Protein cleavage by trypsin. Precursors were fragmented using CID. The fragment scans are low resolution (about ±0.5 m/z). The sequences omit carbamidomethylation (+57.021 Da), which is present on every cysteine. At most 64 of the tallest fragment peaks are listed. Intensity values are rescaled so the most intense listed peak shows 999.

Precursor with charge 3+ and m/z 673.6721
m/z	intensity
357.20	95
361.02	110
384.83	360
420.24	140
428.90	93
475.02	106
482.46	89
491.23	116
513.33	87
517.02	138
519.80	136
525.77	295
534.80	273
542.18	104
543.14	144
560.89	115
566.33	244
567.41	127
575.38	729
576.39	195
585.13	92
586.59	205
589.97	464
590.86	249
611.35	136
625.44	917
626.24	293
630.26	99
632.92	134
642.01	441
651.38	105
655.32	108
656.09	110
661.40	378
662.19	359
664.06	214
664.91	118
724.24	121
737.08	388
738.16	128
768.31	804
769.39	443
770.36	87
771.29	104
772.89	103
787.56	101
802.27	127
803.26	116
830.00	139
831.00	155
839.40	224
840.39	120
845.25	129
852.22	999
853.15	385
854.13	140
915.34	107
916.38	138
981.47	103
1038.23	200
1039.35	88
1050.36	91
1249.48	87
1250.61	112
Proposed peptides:
1) EDIKPVWLSVDFDNWR 99%
Modified residues: none; Elemental formula: C94H135N23O27; Calculated mass: 2017.9898 Da; Cleavages seen: 7 of 15; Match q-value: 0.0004
Peak annotations:
361.02: y2
475.02: y3
491.23: b8²⁺
519.80: y8²⁺
525.77: b9-H2O²⁺
534.80: b9²⁺
589.97: y4
642.01: b11²⁺
737.08: y5
738.16: y5 M+1
772.89: b13²⁺
830.00: b14²⁺
852.22: y6
853.15: y6 M+1
981.47: b8
1038.23: y8
1039.35: y8 M+1